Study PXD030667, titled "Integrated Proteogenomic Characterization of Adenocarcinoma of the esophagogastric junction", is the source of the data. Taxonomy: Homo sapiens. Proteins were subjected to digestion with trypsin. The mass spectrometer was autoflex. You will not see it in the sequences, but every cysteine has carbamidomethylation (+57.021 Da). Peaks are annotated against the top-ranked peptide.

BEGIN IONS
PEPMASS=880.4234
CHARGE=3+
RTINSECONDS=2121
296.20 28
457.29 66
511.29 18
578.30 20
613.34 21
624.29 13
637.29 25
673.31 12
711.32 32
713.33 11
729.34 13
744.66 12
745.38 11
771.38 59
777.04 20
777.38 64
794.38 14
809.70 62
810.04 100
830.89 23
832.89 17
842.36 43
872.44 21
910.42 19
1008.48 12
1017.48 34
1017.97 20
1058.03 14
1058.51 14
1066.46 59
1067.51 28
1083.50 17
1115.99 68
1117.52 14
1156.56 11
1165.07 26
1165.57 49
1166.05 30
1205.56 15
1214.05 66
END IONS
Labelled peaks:
457.29 y4
624.29 y5
711.32 y6
842.36 y7
1083.50 y9
1066.46 y18++
1115.99 y19++
1214.05 y21++
809.70 y21+++
1008.48 b18++
613.34 y6-H3PO4
872.44 y8-H3PO4
1017.48 y18-H3PO4++
1165.07 y21-H3PO4++
511.29 int. PVVSQ
810.04 y21+++ isotope
1165.57 y21-H3PO4++ isotope
Sequence: IVPVVSQSECKEEALQMSS[Phospho]PGRK
Reliability: 90%
Mods: phosphorylation on S19; Formula: C107H184N31O40PS2; Precursor error: -0.5 ppm; Matched intensity: 59%; Bond coverage: 8 of 22; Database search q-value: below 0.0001; From protein: Putative Polycomb group protein ASXL2 (ASXL2, Q76L83); Precursor neutral mass: 2638.248 Da; Residues whose order the peaks leave open: I1-V2, P3-V4, S6-A14, L15-Q16, P20-K23